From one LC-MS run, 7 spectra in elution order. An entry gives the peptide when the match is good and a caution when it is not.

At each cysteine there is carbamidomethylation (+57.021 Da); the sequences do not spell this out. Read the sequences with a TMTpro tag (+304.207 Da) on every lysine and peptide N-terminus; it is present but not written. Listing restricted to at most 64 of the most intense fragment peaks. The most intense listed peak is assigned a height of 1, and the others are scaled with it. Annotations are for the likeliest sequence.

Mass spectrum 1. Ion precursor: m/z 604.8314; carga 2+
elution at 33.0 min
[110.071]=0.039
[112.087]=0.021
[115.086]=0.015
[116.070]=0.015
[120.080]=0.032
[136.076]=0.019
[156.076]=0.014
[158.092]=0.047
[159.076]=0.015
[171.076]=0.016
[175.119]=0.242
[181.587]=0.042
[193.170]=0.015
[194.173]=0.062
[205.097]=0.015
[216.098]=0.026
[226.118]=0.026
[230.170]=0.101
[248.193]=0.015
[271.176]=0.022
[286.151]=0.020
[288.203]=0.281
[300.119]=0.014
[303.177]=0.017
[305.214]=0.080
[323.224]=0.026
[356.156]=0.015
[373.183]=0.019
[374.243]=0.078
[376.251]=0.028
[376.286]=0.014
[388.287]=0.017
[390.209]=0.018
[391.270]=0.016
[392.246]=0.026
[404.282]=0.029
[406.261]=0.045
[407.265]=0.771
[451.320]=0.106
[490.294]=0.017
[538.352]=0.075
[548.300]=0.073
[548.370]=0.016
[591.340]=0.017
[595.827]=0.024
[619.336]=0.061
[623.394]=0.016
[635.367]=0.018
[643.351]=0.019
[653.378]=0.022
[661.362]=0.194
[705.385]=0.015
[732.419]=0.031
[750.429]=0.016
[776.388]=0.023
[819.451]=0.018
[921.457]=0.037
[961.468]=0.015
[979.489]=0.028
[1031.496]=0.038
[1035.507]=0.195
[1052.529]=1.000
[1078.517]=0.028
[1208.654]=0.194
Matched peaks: imm(R-NH3) at 112.087, y1-NH3 at 158.092, y1 at 175.119, y2-NH3 at 286.151, y2 at 303.177, intact tag at 305.214, y3-NH3 at 373.183, y3 at 390.209, b2 at 548.300, a3 at 591.340, parent-H2O²⁺ at 595.827, b3 at 619.336, y6-H2O at 643.351, y6 at 661.362, b4 at 732.419, y7 at 776.388, b5 at 819.451, parent at 1208.654
Putative peptide: QDALSSQR
Confidence: secure, 99%
PTMs: only the fixed ones
Elemental formula: C43[13C]7H86N14[15N]2O18
Order taken from the database: none

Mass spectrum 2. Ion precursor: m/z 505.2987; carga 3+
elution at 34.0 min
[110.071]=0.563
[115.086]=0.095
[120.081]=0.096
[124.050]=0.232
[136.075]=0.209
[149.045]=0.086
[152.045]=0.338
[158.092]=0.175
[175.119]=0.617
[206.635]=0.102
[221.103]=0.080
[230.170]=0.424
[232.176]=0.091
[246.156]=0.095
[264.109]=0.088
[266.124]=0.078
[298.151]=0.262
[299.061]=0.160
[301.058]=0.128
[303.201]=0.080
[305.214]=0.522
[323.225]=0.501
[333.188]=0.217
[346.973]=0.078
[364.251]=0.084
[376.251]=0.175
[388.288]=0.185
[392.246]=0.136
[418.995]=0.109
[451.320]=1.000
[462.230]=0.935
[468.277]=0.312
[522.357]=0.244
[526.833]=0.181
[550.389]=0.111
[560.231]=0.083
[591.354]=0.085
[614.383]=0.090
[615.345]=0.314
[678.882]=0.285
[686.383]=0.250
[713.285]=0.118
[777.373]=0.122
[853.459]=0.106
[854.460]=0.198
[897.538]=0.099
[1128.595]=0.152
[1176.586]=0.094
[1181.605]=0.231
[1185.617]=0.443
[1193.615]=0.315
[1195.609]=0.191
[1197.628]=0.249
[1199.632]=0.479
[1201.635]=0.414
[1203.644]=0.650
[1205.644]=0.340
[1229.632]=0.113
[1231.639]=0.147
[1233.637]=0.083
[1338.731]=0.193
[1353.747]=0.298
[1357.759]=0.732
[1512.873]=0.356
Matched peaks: y1-NH3 at 158.092, y1 at 175.119, y2 at 246.156, intact tag at 305.214, y3 at 333.188, y4 at 462.230, b4²⁺ at 526.833, y5-NH3 at 560.231, b5²⁺ at 591.354, y7 at 777.373
Putative peptide: KTVDESAR
Confidence: secure, 99%
PTMs: only the fixed ones
Elemental formula: C52[13C]14H114N14[15N]4O21
Order taken from the database: T2-D4

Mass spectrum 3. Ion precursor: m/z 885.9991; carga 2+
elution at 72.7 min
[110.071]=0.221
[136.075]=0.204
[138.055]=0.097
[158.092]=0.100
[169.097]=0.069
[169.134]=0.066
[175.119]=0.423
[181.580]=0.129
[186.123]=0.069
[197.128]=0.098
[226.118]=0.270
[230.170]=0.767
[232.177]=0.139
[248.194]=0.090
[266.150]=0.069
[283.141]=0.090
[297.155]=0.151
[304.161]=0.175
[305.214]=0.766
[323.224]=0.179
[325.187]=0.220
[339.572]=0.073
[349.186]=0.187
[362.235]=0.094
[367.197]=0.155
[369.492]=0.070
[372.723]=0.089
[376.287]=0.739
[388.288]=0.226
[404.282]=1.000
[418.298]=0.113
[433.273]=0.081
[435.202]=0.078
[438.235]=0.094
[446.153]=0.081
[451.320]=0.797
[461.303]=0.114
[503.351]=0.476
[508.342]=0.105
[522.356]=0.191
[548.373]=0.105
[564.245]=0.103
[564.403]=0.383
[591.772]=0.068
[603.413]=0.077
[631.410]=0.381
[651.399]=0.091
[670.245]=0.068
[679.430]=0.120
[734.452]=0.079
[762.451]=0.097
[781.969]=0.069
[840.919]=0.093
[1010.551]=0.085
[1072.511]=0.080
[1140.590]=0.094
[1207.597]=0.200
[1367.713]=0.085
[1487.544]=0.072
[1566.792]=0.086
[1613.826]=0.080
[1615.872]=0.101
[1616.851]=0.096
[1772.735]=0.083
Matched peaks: intact tag at 305.214, a1 at 376.287, b1 at 404.282, SNED internal at 446.153, y1 at 451.320, b2 at 503.351, y2 at 564.403, a3 at 603.413, b3 at 631.410, y3 at 679.430, a4 at 734.452, b4 at 762.451, y7 at 1140.590, b8 at 1207.597, y9 at 1367.713
Putative peptide: VVQMSNEDIK
Confidence: secure, 99%
PTMs: only the fixed ones
Elemental formula: C64[13C]14H133N15[15N]4O24S
Order taken from the database: S5-E7

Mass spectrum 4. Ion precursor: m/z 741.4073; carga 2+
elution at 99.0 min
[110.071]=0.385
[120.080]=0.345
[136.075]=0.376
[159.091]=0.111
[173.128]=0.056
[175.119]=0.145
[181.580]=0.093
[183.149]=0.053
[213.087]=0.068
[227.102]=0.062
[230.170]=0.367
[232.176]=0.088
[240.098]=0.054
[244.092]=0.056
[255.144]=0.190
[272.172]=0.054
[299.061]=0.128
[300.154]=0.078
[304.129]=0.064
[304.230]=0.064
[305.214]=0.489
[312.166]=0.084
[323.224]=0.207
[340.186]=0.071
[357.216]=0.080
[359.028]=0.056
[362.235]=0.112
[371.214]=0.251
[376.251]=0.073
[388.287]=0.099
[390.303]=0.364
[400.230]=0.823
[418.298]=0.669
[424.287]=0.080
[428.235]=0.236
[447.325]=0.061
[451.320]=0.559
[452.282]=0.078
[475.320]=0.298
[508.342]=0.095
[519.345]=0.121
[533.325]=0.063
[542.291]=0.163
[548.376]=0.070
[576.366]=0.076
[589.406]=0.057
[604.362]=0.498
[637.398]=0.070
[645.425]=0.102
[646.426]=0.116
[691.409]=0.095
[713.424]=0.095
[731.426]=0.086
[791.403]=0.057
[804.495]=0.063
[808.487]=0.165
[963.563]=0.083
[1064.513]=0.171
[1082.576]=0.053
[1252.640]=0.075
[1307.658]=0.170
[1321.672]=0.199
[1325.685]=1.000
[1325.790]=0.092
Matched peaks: imm(Y) at 136.075, imm(W) at 159.091, y1 at 175.119, DAG internal at 244.092, y2-NH3 at 255.144, y2 at 272.172, intact tag at 305.214, y3-NH3 at 312.166, a1 at 390.303, y4 at 400.230, b1 at 418.298, b3 at 691.409, y7 at 791.403, b4 at 804.495, y9 at 1064.513, b6 at 1082.576
Putative peptide: IWSLYDAGPR
Confidence: secure, 99%
PTMs: only the fixed ones
Elemental formula: C63[13C]7H105N15[15N]2O18
Order taken from the database: W2-S3, Y5-D6, A7-G8

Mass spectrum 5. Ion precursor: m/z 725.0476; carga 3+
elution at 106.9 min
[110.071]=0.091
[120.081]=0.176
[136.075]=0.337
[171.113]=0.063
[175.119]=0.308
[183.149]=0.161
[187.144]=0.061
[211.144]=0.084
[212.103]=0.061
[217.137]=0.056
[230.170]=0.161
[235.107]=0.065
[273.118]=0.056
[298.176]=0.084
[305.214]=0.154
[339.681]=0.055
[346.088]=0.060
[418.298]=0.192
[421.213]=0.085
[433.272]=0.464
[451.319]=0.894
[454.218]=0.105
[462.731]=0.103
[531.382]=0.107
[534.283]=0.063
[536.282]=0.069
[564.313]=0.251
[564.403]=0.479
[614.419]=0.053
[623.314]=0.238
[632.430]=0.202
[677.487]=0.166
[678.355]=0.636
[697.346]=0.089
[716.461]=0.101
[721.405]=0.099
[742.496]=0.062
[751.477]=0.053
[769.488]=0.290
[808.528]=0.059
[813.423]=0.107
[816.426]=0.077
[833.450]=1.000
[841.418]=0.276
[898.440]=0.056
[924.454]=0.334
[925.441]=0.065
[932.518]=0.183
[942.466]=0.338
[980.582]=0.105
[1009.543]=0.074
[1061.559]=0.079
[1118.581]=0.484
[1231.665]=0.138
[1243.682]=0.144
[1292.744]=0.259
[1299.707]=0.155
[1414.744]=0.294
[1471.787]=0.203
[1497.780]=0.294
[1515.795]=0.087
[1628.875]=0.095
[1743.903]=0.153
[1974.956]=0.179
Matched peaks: imm(F) at 120.081, imm(Y) at 136.075, IG internal at 171.113, y1 at 175.119, PI-CO internal at 183.149, PI internal at 211.144, SF internal at 235.107, y2-NH3 at 273.118, PIS internal at 298.176, intact tag at 305.214, b1 at 433.272, y4 at 536.282, b2 at 564.313, y5 at 623.314, b3 at 678.355, a4 at 813.423, y7-NH3 at 816.426, y7 at 833.450, b4 at 841.418, b5-H2O at 924.454, b5-NH3 at 925.441, y8 at 932.518, b5 at 942.466, y9 at 1061.559, y10 at 1118.581, y11 at 1231.665
Putative peptide: QMNYTIGEVPISFVDR
Confidence: secure, 99%
PTMs: only the fixed ones
Elemental formula: C91[13C]7H154N22[15N]2O29S
Order taken from the database: P10-I11, F13-D15

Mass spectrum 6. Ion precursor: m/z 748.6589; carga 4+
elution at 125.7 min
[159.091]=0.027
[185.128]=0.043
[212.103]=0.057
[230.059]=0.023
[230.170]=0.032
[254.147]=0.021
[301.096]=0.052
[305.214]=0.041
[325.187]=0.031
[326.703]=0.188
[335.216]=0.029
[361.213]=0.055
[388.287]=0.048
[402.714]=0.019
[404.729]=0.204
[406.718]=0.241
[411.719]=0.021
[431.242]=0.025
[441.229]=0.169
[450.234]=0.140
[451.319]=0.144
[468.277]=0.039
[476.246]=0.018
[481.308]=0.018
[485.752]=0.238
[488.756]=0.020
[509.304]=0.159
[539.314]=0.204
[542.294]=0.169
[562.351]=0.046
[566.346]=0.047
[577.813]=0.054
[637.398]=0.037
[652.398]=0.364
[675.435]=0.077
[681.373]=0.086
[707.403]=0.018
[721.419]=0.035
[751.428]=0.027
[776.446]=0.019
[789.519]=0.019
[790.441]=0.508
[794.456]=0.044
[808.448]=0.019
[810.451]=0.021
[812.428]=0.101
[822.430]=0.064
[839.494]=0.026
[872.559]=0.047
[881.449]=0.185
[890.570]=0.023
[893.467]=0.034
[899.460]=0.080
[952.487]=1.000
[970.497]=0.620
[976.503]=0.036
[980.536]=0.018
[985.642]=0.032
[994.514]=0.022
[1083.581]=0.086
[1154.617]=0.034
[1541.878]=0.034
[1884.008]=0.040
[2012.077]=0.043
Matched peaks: imm(W) at 159.091, intact tag at 305.214, y1 at 451.319, a2 at 481.308, b2 at 509.304, y2 at 566.346, y3 at 681.373, b4 at 707.403, y4-H2O at 776.446, y4 at 794.456, b5 at 822.430, b6 at 893.467, b7-H2O at 976.503, y5 at 980.536, b7 at 994.514, y7 at 1541.878, b13 at 2012.077
Putative peptide: GFPTDATLDDIKEWLDDK
Confidence: probable, 90%
PTMs: only the fixed ones
Elemental formula: C117[13C]21H214N24[15N]6O42
Order taken from the database: G1-F2, P3-T4, L8-I11, K12-E13

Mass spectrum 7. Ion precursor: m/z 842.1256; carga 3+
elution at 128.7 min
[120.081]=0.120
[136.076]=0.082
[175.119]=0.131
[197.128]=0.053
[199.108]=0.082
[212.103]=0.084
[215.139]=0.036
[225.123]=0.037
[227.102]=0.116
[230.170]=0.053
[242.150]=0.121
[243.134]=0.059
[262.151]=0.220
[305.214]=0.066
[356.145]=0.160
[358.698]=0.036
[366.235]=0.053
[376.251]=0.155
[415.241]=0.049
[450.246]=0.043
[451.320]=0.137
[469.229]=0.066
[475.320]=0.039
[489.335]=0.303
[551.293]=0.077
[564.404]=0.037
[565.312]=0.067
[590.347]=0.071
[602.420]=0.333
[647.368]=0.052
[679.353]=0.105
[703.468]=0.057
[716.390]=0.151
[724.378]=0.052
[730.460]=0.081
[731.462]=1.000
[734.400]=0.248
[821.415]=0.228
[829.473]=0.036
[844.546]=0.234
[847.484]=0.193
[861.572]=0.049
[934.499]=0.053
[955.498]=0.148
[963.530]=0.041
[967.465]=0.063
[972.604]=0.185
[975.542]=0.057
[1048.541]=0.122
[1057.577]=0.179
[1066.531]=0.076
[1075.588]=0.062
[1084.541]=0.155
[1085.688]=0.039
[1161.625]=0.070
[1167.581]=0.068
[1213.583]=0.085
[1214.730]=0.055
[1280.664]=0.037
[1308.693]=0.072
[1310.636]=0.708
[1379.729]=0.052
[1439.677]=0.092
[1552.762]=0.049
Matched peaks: imm(F) at 120.081, imm(Y) at 136.076, y1 at 175.119, EP-CO internal at 199.108, LE-CO internal at 215.139, LE-H2O internal at 225.123, EP internal at 227.102, LQ internal at 242.150, LE internal at 243.134, intact tag at 305.214, EPE internal at 356.145, b1 at 376.251, y3 at 450.246, LEPE internal at 469.229, b2 at 489.335, y4 at 551.293, b3 at 602.420, y5 at 679.353, a4 at 703.468, b4 at 731.462, b5 at 844.546, y7 at 955.498, b6 at 972.604, y8-H2O at 1066.531, y8 at 1084.541, b7 at 1085.688, y9 at 1213.583, b8 at 1214.730, y10 at 1310.636, y11 at 1439.677, y12 at 1552.762
Putative peptide: ALLELQLEPEELYQTFQR
Confidence: uncertain, 50%
Alternatives: ALLELQLEPEEIYQTFQR, uncertain, 50%
Likely interfering peptide: GLDGSLQTAAFLNLPSLFDSR/3 at m/z 842.79, with y2 at 262.151, b2 at 475.320, b3 at 590.347, b4 at 647.368, b5 at 734.400, y7 at 821.415, b6 at 847.484, y8 at 934.499, b7 at 975.542, y9 at 1048.541, y10 at 1161.625, y11 at 1308.693, y12 at 1379.729

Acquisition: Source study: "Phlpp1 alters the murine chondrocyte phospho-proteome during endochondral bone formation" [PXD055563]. Species of origin: Mus musculus. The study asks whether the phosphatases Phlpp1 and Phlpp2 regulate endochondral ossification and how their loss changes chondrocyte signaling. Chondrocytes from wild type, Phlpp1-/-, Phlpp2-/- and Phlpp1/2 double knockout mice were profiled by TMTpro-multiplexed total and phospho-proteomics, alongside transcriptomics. The enzyme used for digestion was trypsin. Note that the instrument was Orbitrap Fusion Lumos.